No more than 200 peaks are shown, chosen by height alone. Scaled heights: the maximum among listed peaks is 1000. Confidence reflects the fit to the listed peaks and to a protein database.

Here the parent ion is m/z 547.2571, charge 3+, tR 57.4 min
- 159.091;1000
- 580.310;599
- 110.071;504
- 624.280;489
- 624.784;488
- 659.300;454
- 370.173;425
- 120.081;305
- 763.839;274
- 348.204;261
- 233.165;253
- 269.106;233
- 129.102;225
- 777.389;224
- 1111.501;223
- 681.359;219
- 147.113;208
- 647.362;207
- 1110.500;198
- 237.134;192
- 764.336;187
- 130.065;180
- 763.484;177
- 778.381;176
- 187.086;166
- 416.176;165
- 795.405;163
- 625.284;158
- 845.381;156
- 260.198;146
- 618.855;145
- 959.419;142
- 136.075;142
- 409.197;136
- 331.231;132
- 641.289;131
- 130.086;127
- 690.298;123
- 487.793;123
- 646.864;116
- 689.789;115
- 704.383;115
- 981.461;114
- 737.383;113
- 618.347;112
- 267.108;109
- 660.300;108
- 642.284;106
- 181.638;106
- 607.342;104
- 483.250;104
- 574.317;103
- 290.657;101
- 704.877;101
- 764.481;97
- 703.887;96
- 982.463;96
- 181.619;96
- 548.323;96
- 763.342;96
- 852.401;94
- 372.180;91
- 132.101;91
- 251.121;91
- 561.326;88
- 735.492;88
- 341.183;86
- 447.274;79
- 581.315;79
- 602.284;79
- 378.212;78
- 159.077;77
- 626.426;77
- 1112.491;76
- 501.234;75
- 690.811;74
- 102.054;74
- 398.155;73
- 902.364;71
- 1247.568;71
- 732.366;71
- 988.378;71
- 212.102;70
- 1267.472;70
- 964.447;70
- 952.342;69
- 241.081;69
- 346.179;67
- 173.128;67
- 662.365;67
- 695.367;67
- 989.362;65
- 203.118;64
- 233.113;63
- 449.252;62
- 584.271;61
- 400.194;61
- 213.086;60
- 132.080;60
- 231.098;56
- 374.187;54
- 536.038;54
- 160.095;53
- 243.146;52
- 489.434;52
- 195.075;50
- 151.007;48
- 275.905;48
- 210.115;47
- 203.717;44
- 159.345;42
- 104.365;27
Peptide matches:
1. KNEETGWNTPIHVD (90%)
Mods: none
Theoretical neutral mass: 1638.7638 Da
Explained intensity: 40%
Bond coverage: 11 of 13
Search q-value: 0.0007
Order not shown by the fragments: K1-N2, V13-D14
Peak assignments: 159.09 W immonium, 580.31 y5, 110.07 H immonium, 659.30 b6, 370.17 y3, 348.20 int(PIH), 777.39 y7-H2O, 681.36 y6, 778.38 y7-NH3, 795.41 y7, 845.38 b7, 959.42 b8, 641.29 b6-H2O, 981.46 y8, 660.30 b6 isotope, 642.28 b6-NH3, 483.25 y4, 290.66 y5++, 982.46 y8 isotope, 372.18 b3, 251.12 b4++, 341.18 y6++, 447.27 int(PIHV), 581.32 y5 isotope, 602.28 b5, 501.23 b4, 690.81 y12-NH3++, 102.05 E immonium, 964.45 y8-NH3, 233.11 y2, 449.25 int(TPIH), 584.27 b5-H2O, 160.10 W immonium isotope, 243.15 b2

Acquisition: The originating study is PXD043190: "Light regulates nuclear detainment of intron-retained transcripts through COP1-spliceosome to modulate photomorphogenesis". Material from Arabidopsis thaliana was analysed. Sample details: genotype: DCS2 overexpression (YFP tag); treatment: immunoprecipitation bait DCS2 (YFP tag). The proteins were cleaved with trypsin. The spectra come from Orbitrap Fusion, and fragmentation was by HCD.